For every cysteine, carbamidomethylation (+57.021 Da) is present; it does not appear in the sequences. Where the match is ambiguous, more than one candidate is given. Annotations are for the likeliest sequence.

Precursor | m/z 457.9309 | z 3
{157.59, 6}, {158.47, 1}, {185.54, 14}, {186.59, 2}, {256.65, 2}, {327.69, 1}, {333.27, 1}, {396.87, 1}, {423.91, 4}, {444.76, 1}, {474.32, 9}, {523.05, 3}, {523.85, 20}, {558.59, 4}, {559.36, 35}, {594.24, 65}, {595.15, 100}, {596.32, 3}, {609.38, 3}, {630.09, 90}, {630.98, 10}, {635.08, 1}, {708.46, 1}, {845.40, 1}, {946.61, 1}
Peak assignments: 185.54 (b2) | 594.24 (y10++) | 609.38 (y4) | 630.09 (y11++) | 946.61 (y7)
Potential peptides:
1. LAAAVTHVWYLK	confident
Modified residues: none; Elemental formula: C67H102N16O15; Monoisotopic mass: 1370.7711 Da; Mass error: -0.1 ppm; Backbone bonds with an ion: 4 of 11; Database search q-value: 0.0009; Observed mass: 1370.771 Da; Residues whose order the peaks leave open: A3-V5, T6-V8, W9-K12

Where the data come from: The study covers Synechococcus sp. and Picosynechococcus sp. PCC 7002. APEX2 proximity labelling was used to map the thylakoid lumen proteome of the cyanobacterium Synechococcus sp. PCC 7002. Biotinylated proteins from cells expressing lumen-targeted PsbU-APEX2 were compared with those from cells expressing cytoplasmic GFP-APEX2 (two independent samples each) by label-free proteomics. Conditions of this sample: strain: PCC 7002; material: cells; medium: A+ medium, 37 °C, continuous light; treatment: biotin-phenol 2.5 mM 30 min then H2O2 10 mM 1 min (APEX2 labelling); extract: streptavidin enrichment of biotinylated proteins, on-bead trypsin digest. Protease for the digest: trypsin. What were the spectra measured on? Q Exactive HF-X. MS2 resolution: low (0.5 m/z tolerance).